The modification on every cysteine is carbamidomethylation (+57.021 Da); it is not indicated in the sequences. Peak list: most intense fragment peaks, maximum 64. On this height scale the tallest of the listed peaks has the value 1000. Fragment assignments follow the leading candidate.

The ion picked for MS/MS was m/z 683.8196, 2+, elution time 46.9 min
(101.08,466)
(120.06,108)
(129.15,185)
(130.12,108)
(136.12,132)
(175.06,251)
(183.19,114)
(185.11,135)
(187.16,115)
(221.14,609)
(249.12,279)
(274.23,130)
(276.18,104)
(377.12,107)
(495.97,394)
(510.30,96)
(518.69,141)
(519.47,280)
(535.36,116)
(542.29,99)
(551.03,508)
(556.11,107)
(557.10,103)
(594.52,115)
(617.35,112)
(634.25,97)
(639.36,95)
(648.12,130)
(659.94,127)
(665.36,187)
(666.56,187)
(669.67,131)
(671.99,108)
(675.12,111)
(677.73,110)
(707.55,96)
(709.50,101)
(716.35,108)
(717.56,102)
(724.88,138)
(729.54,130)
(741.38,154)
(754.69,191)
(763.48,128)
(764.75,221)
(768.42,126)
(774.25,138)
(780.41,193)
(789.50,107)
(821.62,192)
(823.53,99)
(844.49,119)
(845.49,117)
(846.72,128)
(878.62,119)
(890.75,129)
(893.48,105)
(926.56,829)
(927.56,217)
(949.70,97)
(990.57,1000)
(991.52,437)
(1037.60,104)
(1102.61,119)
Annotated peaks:
175.06  y1
274.23  y2
665.36  y5
780.41  y6
893.48  y7
990.57  y8
495.97  y8 2+
249.12  b2
377.12  b3
551.03  y9-H2O 2+
221.14  a2
675.12  prec-H2O 2+
120.06  imm. F
991.52  y8 13C
Best candidate: TFQPLDM[+15.9949]DEVR [very high]
Elemental formula: C58H91N15O21S
Cleavages seen: 7 of 10
Protein match: Filamin/ABP280 repeat-containing protein (TGME49_271780, S8F1N8)
Residues: 2204-2214
Taxon: Toxoplasma gondii

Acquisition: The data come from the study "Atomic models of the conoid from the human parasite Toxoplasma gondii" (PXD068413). The sample was obtained from Toxoplasma gondii. Proteins were cut into peptides with trypsin. The measurements were made on Orbitrap Eclipse. Fragments were measured at unit resolution, so match them within 0.5 m/z.